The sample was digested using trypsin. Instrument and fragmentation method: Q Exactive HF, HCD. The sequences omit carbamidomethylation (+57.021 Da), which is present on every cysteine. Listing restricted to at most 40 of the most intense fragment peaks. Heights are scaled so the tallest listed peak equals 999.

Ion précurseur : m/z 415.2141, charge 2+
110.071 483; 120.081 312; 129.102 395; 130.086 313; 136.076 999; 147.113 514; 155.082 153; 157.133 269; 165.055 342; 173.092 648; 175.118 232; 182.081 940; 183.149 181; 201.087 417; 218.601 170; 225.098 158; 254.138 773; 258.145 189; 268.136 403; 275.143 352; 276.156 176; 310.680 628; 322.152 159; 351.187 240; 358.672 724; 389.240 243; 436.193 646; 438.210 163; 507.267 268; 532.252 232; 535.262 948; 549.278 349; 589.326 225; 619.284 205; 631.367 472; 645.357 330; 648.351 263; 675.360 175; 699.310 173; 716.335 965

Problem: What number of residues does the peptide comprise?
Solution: The peptide has 7 residues.

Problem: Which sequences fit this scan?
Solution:
- LPSHNVY - 0.98

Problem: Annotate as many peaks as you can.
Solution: [(136.076, "immonium Y"), (716.335, "y6+"), (535.262, "int PSHNV"), (182.081, "y1+"), (358.672, "y6++"), (436.193, "int PSHN"), (110.071, "immonium H"), (275.143, "b5++"), (549.278, "b5+"), (648.351, "b6+"), (532.252, "y4+"), (619.284, "y5+"), (183.149, "a2+"), (699.310, "y6-NH3+"), (438.210, "int SHNV"), (322.152, "int PSH")]

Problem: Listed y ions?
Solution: y1, y4, y5 and y6.

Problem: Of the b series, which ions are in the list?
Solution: b5 and b6.